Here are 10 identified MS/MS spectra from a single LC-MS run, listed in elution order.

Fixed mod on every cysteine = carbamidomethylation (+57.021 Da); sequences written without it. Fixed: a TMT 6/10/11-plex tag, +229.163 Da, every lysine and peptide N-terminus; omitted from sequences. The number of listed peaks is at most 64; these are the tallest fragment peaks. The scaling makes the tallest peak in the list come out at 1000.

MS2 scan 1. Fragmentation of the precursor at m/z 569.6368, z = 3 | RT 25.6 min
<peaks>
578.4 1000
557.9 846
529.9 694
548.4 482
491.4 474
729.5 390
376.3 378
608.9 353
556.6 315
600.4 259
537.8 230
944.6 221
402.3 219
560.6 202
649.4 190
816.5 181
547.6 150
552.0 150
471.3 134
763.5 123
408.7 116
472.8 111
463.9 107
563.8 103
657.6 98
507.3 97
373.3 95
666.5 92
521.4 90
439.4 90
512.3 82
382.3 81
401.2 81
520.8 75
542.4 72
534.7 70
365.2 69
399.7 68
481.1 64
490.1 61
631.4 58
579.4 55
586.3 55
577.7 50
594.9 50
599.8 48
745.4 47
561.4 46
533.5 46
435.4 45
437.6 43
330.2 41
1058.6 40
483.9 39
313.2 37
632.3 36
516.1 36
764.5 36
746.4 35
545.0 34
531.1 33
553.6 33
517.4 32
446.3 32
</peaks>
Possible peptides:
1. LQEESQNASDK 99%
Mods: only the fixed ones
Calculated mass: 1705.8888 Da
Bond coverage: 9 of 10
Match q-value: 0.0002
Protein match: Signal-induced proliferation-associated 1-like protein 1 (SIPA1L1, O43166)
Protein's organism: Homo sapiens
Order not shown by the fragments: L1-Q2
Annotated peaks:
578.4 → y3
529.9 → b7 2+
491.4 → y2
729.5 → b4
376.3 → y1
608.9 → b9 2+
556.6 → b8-H2O 2+
600.4 → b3
944.6 → b6
649.4 → y4
816.5 → b5
471.3 → b2
763.5 → y5
408.7 → b5 2+
472.8 → b6 2+
463.9 → b6-H2O 2+
563.8 → precursor-H2O 3+
657.6 → b10-H2O 2+
373.3 → y5-H2O 2+
666.5 → b10 2+
382.3 → y5 2+
520.8 → b7-H2O 2+
631.4 → y4-H2O
579.4 → y3 isotope
1058.6 → b7
764.5 → y5 isotope
446.3 → y6 2+

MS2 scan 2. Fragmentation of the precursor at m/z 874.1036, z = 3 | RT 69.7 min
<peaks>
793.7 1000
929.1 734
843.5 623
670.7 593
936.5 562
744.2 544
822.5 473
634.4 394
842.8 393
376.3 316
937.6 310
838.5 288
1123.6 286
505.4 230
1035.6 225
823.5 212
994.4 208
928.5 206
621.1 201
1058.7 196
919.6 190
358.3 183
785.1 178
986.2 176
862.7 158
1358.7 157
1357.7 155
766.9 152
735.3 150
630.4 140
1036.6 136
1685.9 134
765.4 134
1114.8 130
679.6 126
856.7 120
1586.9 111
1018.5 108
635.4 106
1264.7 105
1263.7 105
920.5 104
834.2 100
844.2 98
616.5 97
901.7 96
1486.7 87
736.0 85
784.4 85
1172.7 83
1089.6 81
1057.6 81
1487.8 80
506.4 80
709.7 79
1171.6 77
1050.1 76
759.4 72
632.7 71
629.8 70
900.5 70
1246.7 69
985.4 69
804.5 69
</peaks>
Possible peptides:
1. QPSQNDSANSVEVVNGMEEK 99%
Mods: only the fixed ones
Calculated mass: 2619.2852 Da
Bond coverage: 13 of 19
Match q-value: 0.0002
Protein match: Autophagy-related protein 2 homolog B (ATG2B, Q96BY7)
Protein's organism: Homo sapiens
Order not shown by the fragments: P2-A8
Annotated peaks:
793.7 → b13 2+
670.7 → b11-H2O 2+
936.5 → y6
744.2 → b12 2+
822.5 → y5
634.4 → y3
842.8 → b14 2+
376.3 → y1
937.6 → y6 isotope
505.4 → y2
1035.6 → y7
823.5 → y5 isotope
994.4 → b17 2+
928.5 → b16 2+
621.1 → b10-H2O 2+
1058.7 → b18 2+
358.3 → b1
1358.7 → b11 isotope
1357.7 → b11
1036.6 → y7 isotope
765.4 → y4
679.6 → b11 2+
1018.5 → y7-NH3
635.4 → y3 isotope
1264.7 → y9 isotope
1263.7 → y9
834.2 → b14-H2O 2+
616.5 → y3-H2O
1486.7 → b12
784.4 → b5 or b13-H2O 2+
1057.6 → b8
1487.8 → b12 isotope
506.4 → y2 isotope
1171.6 → b9
632.7 → y9 2+
629.8 → b10 2+
1246.7 → y9-NH3
804.5 → y5-H2O

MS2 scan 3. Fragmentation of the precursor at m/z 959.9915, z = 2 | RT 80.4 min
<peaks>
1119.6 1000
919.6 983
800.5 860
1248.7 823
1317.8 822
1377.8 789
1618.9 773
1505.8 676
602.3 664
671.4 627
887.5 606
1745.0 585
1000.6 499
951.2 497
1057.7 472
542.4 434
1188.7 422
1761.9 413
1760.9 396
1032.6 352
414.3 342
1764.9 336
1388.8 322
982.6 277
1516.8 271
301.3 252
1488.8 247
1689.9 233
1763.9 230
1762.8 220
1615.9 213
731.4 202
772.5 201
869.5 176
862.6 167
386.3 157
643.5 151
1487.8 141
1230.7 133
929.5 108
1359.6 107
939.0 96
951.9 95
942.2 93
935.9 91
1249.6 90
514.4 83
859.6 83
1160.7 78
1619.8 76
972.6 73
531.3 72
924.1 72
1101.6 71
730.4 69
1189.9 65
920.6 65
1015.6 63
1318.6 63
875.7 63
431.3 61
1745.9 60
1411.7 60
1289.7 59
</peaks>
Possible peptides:
1. ALQEESLGMEAQVER 99%
Mods: only the fixed ones
Calculated mass: 1917.9669 Da
Bond coverage: 14 of 14
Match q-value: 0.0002
Protein match: Kinesin-like protein KIF18B (KIF18B, Q86Y91)
Protein's organism: Homo sapiens
Order not shown by the fragments: none
Annotated peaks:
1119.6 → y10
919.6 → y8
800.5 → b5
1248.7 → y11
1317.8 → b10
1377.8 → y12
1618.9 → y14
1505.8 → y13
602.3 → y5
671.4 → b4
887.5 → b6
1745.0 → b14
1000.6 → b7
951.2 → precursor-H2O 2+
1057.7 → b8
542.4 → b3
1188.7 → b9
1032.6 → y9
414.3 → b2
1388.8 → b11
982.6 → b7-H2O
1516.8 → b12
301.3 → b1
1488.8 → y13-NH3
1615.9 → b13
731.4 → y6
772.5 → a5
869.5 → b6-H2O
862.6 → y7
386.3 → y3-NH3 or a2
643.5 → a4
1487.8 → y13-H2O
1230.7 → y11-H2O
1359.6 → y12-H2O
951.9 → precursor-NH3 2+
1249.6 → y11 isotope
514.4 → a3
859.6 → a6
1160.7 → a9
1619.8 → y14 isotope
972.6 → a7
531.3 → y4
1101.6 → y10-H2O
1189.9 → b9 isotope
920.6 → y8 isotope
1015.6 → y9-NH3
1318.6 → b10 isotope
1745.9 → b14 isotope
1289.7 → a10

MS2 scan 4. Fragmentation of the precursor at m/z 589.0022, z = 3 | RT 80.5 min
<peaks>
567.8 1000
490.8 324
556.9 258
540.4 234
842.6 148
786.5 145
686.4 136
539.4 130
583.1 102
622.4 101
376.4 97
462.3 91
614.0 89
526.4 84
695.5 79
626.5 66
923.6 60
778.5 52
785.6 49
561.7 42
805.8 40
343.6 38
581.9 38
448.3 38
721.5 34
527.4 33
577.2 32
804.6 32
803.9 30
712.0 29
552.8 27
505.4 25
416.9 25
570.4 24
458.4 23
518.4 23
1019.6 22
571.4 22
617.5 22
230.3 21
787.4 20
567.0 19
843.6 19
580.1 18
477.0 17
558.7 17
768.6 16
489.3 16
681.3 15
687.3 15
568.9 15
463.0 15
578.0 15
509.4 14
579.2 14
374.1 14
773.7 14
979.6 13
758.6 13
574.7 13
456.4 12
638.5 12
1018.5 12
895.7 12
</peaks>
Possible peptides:
1. ILAVCHGVM[Oxidation]YK 99%
Mods: oxidation on M9
Calculated mass: 1763.9832 Da
Bond coverage: 8 of 10
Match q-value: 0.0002
Protein match: Gamma-tubulin complex component 4 (TUBGCP4, Q9UGJ1)
Protein's organism: Homo sapiens
Order not shown by the fragments: L2-V4
Annotated peaks:
540.4 → b8 2+
842.6 → y5
786.5 → b5
686.4 → y3
539.4 → y2
583.1 → precursor-H2O 3+
376.4 → y1
462.3 → b6 2+
614.0 → b9 2+
695.5 → b10 2+
626.5 → b4
923.6 → b6
785.6 → y4
712.0 → y10 2+
570.4 → y7 2+
787.4 → b5 isotope
843.6 → y5 isotope
687.3 → y3 isotope
979.6 → y6

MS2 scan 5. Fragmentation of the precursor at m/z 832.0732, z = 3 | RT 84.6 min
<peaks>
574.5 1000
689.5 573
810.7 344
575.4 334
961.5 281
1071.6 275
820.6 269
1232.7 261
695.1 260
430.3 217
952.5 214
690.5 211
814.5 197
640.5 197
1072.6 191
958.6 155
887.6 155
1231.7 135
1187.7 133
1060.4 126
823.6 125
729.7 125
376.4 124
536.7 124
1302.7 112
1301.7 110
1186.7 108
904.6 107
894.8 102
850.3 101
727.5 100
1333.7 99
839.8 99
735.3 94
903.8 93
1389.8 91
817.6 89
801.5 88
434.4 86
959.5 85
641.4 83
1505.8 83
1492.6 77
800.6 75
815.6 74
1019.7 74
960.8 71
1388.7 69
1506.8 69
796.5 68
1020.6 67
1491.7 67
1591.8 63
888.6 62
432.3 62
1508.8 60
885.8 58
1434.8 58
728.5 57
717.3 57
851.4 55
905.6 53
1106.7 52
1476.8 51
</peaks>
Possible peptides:
1. AEPLSCALDDSSDSQDPTK 99%
Mods: only the fixed ones
Calculated mass: 2493.1947 Da
Bond coverage: 15 of 18
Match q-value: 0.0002
Protein match: Tubulin monoglutamylase TTLL4 (TTLL4, Q14679)
Protein's organism: Homo sapiens
Order not shown by the fragments: A1-E2, P3-L4, P17-T18
Annotated peaks:
574.5 → y3
689.5 → y4
575.4 → y3 isotope
1071.6 → b8
695.1 → b11 2+
430.3 → b2
690.5 → y4 isotope
640.5 → b4
1072.6 → b8 isotope
958.6 → b7
887.6 → b6
1060.4 → b18 2+
729.7 → b12-H2O 2+
376.4 → y1
1302.7 → b10 isotope
1301.7 → b10
1186.7 → b9
904.6 → y6
727.5 → b5
839.8 → b14 2+
903.8 → b15 2+
817.6 → y5
959.5 → b7 isotope
641.4 → b4 isotope
800.6 → y5-NH3
1019.7 → y7
1388.7 → b11
888.6 → b6 isotope
728.5 → b5 isotope
905.6 → y6 isotope
1106.7 → y8

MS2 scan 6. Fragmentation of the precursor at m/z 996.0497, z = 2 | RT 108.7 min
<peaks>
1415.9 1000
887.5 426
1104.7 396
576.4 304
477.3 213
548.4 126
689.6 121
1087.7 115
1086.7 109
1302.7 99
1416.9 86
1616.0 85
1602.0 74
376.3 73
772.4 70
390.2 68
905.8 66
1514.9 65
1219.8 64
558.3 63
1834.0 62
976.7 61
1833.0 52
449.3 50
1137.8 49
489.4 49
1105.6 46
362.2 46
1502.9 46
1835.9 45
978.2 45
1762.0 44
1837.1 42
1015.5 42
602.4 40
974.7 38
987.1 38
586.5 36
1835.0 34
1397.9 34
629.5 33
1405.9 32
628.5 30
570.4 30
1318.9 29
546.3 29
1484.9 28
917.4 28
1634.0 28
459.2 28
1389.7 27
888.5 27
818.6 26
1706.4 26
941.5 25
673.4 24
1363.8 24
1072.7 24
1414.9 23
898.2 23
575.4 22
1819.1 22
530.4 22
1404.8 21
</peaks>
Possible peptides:
1. CSVPVDQASESLLK 99%
Mods: only the fixed ones
Calculated mass: 1990.0811 Da
Bond coverage: 13 of 13
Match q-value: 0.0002
Protein match: Guanine nucleotide-binding protein-like 3-like protein (GNL3L, Q9NVN8)
Protein's organism: Homo sapiens
Order not shown by the fragments: none
Annotated peaks:
1415.9 → y11
887.5 → b6
1104.7 → y8
576.4 → b3
477.3 → b2
548.4 → a3
689.6 → y4
1087.7 → y8-NH3
1086.7 → b8 or y8-H2O
1302.7 → b10
1416.9 → y11 isotope
1616.0 → b13
1602.0 → y13
376.3 → y1
772.4 → b5
390.2 → b1
905.8 → y6
1514.9 → y12
1219.8 → y9
558.3 → b3-H2O
976.7 → y7
449.3 → a2
489.4 → y2
1105.6 → y8 isotope
362.2 → a1
1502.9 → b12
1015.5 → b7
602.4 → y3
987.1 → precursor-H2O 2+
1397.9 → y11-H2O
1318.9 → y10
1484.9 → b12-H2O
459.2 → b2-H2O
1389.7 → b11
818.6 → y5
673.4 → b4

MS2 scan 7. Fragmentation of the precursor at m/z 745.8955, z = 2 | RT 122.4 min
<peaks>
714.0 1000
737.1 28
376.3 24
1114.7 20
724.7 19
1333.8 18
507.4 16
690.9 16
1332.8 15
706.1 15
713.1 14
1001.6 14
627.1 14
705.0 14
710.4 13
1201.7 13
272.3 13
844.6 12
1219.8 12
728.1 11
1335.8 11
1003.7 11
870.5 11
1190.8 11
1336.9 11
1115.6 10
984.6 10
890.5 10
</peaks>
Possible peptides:
1. M[Oxidation]IMSFEMK 90%
Mods: oxidation on M1
Calculated mass: 1489.7749 Da
Bond coverage: 2 of 7
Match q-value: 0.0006
Protein match: U2 snRNP-associated SURP motif-containing protein (U2SURP, O15042)
Protein's organism: Homo sapiens
Order not shown by the fragments: M1-E6
Annotated peaks:
737.1 → precursor-H2O 2+
376.3 → y1
507.4 → y2

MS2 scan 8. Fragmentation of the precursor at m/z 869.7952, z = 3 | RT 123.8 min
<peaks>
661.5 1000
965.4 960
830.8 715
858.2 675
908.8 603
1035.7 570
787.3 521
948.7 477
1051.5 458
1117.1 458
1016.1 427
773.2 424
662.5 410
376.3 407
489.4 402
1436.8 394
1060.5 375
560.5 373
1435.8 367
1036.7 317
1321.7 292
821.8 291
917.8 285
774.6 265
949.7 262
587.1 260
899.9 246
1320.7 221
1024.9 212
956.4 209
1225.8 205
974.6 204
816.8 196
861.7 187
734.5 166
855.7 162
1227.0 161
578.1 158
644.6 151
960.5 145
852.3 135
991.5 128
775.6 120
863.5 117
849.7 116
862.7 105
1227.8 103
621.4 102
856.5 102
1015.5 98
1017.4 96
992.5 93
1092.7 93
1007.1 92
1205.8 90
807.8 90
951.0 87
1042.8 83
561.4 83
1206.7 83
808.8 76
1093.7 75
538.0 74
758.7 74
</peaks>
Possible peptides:
1. NYNLEQTLDDHSSSITAIK 99%
Mods: only the fixed ones
Calculated mass: 2606.3594 Da
Bond coverage: 16 of 18
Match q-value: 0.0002
Protein match: WD repeat-containing protein 62 (WDR62, O43379)
Protein's organism: Homo sapiens
Order not shown by the fragments: N1-N3
Annotated peaks:
661.5 → y4
830.8 → b12 2+
1035.7 → y8
787.3 → b11 2+
948.7 → y7
662.5 → y4 isotope
376.3 → y1
489.4 → y2
1436.8 → b10 isotope
560.5 → y3
1435.8 → b10
1036.7 → y8 isotope
917.8 → b14 2+
774.6 → y5
949.7 → y7 isotope
587.1 → y9 2+
1320.7 → b9
1024.9 → b16 2+
861.7 → y6
734.5 → b4
644.6 → y10 2+
991.5 → b6
775.6 → y5 isotope
863.5 → b5
862.7 → y6 isotope
621.4 → b3
992.5 → b6 isotope
1092.7 → b7
1205.8 → b8
561.4 → y3 isotope
1206.7 → b8 isotope
1093.7 → b7 isotope
758.7 → y12 2+

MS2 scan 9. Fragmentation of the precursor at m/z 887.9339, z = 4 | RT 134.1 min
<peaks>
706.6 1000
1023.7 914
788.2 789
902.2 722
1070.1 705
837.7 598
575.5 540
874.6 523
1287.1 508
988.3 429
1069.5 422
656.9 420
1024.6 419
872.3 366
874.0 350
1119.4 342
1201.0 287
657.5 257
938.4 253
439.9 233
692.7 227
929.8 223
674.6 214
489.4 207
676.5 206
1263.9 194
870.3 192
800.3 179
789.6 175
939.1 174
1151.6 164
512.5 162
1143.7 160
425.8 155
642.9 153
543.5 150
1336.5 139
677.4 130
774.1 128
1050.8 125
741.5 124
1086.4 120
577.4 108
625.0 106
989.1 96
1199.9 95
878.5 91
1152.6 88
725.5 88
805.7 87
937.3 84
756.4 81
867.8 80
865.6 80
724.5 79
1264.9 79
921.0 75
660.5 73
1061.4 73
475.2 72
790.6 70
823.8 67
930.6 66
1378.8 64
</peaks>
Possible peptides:
1. NSM[Oxidation]YHVGDYVYVEPAEANLQPHIVCIER 99%
Mods: oxidation on M3
Calculated mass: 3547.7067 Da
Bond coverage: 16 of 27
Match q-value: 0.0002
Protein match: Protein polybromo-1 (PBRM1, Q86U86)
Protein's organism: Homo sapiens
Order not shown by the fragments: N1-Y4, G7-D8, P14-E16, N18-L19, P21-H22, C25-R28
Annotated peaks:
706.6 → b10 2+
1023.7 → y8
788.2 → b11 2+
902.2 → b13 2+
837.7 → b12 2+
575.5 → b8 2+
1287.1 → y22 2+
988.3 → y17 2+
1069.5 → y18 2+ or y27 3+
656.9 → b9 2+
1024.6 → y8 isotope
874.0 → y15 2+
1119.4 → y19 2+
1201.0 → y20 2+
938.4 → y16 2+
439.9 → b5 2+
489.4 → b6 2+
676.5 → y5
1263.9 → b20 2+
789.6 → y6
1151.6 → y9
512.5 → y8 2+
1336.5 → y23 2+
1050.8 → b16 2+
741.5 → b4
1086.4 → b17 2+
577.4 → y4
1199.9 → b19 2+
878.5 → b5
1152.6 → y9 isotope
725.5 → y12 2+
724.5 → b4-NH3
921.0 → b22 3+
790.6 → y6 isotope
1378.8 → y11

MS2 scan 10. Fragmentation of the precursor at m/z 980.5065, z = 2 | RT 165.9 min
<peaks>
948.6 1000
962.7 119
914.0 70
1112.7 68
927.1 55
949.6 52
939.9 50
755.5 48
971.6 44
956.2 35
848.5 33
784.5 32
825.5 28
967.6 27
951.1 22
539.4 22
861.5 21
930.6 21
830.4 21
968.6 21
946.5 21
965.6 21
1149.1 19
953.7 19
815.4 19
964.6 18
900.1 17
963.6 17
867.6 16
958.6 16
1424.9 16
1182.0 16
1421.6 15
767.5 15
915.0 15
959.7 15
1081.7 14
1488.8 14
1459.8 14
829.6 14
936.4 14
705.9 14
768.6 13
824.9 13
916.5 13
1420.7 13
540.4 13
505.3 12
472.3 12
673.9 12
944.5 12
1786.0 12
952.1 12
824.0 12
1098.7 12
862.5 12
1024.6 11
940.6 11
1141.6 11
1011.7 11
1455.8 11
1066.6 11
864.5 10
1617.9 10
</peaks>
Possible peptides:
1. IENM[Oxidation]DTFSNLLYVR 90%
Mods: oxidation on M4
Calculated mass: 1958.9975 Da
Bond coverage: 1 of 13
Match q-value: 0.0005
Protein match: Cell division cycle protein 23 homolog (CDC23, Q9UJX2)
Protein's organism: Homo sapiens
Order not shown by the fragments: I1-D5, T6-R14
Annotated peaks:
1112.7 → y9
971.6 → precursor-H2O 2+
848.5 → b5
830.4 → b5-H2O

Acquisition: The sample originates from Homo sapiens. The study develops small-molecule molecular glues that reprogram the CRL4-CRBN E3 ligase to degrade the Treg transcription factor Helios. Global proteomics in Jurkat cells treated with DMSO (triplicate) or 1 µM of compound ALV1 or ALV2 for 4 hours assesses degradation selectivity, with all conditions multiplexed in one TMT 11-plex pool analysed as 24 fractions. enzyme=trypsin. Mass spectrometer: Orbitrap Fusion Lumos. Fragmentation method: CID. Low-resolution MS/MS; allow 0.5 m/z on fragment masses.